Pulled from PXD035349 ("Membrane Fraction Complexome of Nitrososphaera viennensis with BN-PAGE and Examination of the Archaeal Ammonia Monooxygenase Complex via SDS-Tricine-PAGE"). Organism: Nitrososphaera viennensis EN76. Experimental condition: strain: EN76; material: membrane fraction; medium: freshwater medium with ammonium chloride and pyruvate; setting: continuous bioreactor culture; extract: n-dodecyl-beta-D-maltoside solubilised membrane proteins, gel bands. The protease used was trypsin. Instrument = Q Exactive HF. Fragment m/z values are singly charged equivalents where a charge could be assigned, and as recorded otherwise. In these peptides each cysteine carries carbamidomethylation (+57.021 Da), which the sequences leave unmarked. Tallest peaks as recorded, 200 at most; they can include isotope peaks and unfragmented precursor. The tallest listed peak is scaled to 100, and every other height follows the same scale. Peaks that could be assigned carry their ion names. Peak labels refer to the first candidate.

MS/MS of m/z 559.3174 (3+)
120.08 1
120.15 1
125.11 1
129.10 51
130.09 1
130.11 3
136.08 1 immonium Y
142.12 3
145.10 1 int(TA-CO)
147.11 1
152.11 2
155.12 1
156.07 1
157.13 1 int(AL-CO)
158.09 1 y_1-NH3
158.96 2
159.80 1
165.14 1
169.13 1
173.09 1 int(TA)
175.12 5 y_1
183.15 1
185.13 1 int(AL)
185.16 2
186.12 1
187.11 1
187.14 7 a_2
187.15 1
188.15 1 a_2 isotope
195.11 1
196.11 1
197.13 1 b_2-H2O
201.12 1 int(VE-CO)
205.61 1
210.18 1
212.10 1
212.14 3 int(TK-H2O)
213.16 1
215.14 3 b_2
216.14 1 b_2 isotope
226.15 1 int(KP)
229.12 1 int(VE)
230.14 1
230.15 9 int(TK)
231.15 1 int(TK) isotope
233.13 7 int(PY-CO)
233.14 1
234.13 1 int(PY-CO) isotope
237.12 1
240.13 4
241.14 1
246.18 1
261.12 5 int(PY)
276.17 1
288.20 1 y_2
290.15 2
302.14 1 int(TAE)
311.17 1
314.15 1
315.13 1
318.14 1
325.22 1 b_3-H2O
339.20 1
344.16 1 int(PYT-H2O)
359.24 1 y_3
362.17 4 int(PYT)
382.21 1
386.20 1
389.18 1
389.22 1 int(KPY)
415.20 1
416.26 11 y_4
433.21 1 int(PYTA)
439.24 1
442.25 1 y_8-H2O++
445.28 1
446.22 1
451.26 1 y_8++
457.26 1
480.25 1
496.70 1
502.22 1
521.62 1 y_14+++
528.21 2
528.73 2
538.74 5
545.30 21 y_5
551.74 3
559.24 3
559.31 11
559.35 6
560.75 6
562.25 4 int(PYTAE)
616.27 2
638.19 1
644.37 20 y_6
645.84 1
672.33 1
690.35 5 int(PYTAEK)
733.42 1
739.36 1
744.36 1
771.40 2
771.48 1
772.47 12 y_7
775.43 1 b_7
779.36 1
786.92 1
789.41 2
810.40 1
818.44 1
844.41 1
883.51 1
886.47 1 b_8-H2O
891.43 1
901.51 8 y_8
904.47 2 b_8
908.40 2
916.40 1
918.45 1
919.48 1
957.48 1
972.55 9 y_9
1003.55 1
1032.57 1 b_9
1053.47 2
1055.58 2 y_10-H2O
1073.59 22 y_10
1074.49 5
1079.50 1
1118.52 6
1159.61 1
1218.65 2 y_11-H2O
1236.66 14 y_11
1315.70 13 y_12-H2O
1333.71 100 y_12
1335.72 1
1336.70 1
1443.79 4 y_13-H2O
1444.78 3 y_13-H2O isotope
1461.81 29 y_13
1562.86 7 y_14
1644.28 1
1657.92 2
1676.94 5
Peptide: LTKPYTAEKVEGALR (confidence 99%)
Molecular formula: C75H126N20O23 | Calculated monoisotopic mass: 1674.9305 Da | Precursor mass error: -0.1 ppm | Backbone bonds with an ion: 14 of 14 | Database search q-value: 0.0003 | Protein match: Archaeal A1A0-type ATP synthase, subunit C (atpC, A0A060HTY0) | Protein positions: 58-72 | Neutral mass: 1674.930 Da | Order taken from the database: none